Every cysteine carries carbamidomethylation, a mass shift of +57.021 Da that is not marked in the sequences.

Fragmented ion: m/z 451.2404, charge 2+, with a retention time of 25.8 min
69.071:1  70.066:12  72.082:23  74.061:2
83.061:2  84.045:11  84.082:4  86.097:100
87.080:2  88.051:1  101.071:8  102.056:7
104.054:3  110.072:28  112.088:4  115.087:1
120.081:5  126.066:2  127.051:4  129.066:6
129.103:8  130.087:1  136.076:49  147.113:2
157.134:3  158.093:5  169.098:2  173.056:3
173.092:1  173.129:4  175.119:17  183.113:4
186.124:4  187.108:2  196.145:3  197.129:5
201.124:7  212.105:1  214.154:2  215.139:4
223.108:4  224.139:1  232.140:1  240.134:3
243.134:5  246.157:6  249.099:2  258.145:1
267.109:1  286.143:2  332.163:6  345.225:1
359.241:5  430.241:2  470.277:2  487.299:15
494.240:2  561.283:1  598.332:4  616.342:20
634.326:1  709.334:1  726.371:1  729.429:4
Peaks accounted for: 84.05 is E-H2O immonium | 86.10 is L/I immonium | 101.07 is Q immonium | 102.06 is E immonium | 112.09 is R-NH3 immonium | 158.09 is y(1)-NH3 | 173.06 is b(2) | 175.12 is y(1) | 215.14 is internal IE-CO | 243.13 is internal IE | 246.16 is y(2) | 258.15 is a(3) | 286.14 is b(3) | 359.24 is y(3) | 470.28 is y(4)-NH3 | 487.30 is y(4) | 598.33 is y(5)-H2O | 616.34 is y(5) | 729.43 is y(6)
Proposed sequence: GDIEQIAR, probability 0.99
Molecular formula: C37H64N12O14 | Precursor error: -0.3 ppm | Cleavages seen: 6 of 7 | Source protein: YjiS-like domain-containing protein (Pden_0623, A1AZP1) | Species: Paracoccus denitrificans | Residues whose order the peaks leave open: G1-D2

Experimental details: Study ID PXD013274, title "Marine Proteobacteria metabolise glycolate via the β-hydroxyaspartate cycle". Sample source (organism): Paracoccus denitrificans PD1222. Conditions of this sample: strain: PD1222; material: cells; time: mid-exponential phase; extract: SDS lysate, tryptic peptides (SP3). Proteins were subjected to digestion with trypsin. What were the spectra measured on? Q Exactive.